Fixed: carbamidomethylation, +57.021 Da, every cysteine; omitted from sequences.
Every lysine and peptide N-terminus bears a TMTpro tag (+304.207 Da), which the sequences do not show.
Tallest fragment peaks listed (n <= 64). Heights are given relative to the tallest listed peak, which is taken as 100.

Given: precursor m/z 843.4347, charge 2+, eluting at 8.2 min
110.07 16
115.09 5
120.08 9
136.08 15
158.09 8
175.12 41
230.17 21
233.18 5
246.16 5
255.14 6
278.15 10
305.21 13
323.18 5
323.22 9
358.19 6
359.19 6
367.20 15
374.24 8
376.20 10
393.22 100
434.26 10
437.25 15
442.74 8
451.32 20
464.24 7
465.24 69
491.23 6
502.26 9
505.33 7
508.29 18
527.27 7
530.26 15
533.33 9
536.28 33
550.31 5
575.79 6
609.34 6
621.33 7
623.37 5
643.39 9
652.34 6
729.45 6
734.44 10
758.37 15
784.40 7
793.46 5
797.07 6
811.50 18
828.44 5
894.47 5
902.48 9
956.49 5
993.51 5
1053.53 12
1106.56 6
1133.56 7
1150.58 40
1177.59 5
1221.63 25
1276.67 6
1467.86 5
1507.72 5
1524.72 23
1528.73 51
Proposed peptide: CAPPTAYIDFAR
P(correct): 99%
Competing matches: none
Monoisotopic mass: 1684.8568 Da | Mass error: -1.1 ppm | Bonds covered: 9 of 11 | Organism: Homo sapiens | Neutral mass: 1684.855 Da | Specificity: one end was not made by the enzyme | Residues the ladder does not order: T5-A6, I8-D9
Peak identities:
- Imm-F, 120.08
- Imm-Y, 136.08
- y(1)-NH3, 158.09
- y(1), 175.12
- y(2), 246.16
- whole tag, 305.21
- APPT internal, 367.20
- y(3)-NH3, 376.20
- y(3), 393.22
- a(1), 437.25
- b(1), 465.24
- y(4)-NH3, 491.23
- a(2), 508.29
- y(9)++, 527.27
- PPTAY internal, 530.26
- b(2), 536.28
- y(10)++, 575.79
- y(5), 621.33
- y(6), 784.40
- b(6), 902.48
- y(8), 956.49
- y(9), 1053.53
- y(10)-NH3, 1133.56
- y(10), 1150.58
- y(11), 1221.63

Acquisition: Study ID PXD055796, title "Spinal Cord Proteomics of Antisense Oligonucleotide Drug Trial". Origin (species): Homo sapiens. Sample details: run type: fraction series; material: spinal cord tissue; extract: high-pH reversed-phase peptide fraction; fraction: 87. Proteins were digested with trypsin. Spectra were acquired by HCD fragmentation; the instrument was Orbitrap Astral.